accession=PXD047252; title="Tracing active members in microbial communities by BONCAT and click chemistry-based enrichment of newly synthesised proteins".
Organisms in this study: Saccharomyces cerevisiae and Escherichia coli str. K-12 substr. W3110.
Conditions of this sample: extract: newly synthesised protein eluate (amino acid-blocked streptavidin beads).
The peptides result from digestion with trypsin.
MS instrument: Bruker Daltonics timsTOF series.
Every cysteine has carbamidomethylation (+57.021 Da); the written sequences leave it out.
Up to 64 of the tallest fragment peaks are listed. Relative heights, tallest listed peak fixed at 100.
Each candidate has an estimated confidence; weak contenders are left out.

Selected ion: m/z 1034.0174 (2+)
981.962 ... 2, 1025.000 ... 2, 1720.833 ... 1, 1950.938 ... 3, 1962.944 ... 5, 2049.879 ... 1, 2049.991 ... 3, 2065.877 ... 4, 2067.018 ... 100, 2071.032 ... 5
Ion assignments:
1720.833	b17
1962.944	y19-17
1025.000	precursor-18(2+)
2067.018	precursor
Candidates, best first:
- SGIGGADGKHGLHEYLQTQV (possible)
Observed mass: 2066.020 Da